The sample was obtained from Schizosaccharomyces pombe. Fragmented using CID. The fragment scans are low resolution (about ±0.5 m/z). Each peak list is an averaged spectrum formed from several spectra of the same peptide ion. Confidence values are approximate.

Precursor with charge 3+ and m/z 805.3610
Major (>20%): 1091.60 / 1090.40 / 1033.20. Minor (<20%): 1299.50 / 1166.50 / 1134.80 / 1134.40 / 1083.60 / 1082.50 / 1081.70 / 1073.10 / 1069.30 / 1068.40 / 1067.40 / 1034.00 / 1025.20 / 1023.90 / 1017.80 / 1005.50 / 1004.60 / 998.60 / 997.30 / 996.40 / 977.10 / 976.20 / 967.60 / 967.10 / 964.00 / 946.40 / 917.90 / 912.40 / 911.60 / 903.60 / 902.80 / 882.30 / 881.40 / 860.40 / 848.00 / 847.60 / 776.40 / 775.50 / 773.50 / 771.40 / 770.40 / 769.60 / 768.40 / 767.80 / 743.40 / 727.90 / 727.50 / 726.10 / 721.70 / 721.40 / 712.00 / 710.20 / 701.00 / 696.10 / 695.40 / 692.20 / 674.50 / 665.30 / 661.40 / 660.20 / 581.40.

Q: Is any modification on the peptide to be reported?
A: Nope.

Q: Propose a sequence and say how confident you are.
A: SFDGGEQSGVHFVADWNGEFTK
Reliability: firm, 99%

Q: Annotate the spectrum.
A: 581.40 is y5; 695.40 is y6; 726.10 is y12^2; 775.50 is y13^2; 847.60 is y15^2; 860.40 is b16^2; 881.40 is y7; 882.30 is y7 iso1; 911.60 is y16^2; 976.20 is y17^2; 996.40 is y8; 997.30 is y8 iso1; 1004.60 is y18^2; 1033.20 is y19^2; 1067.40 is y9; 1068.40 is y9 iso1; 1081.70 is y20-H2O^2; 1090.40 is y20^2; 1166.50 is y10

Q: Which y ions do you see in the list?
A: y5, y6, y7, y8, y9, y10, y12, y13, y15, y16, y17, y18, y19 and y20.

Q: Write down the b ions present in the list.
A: b16.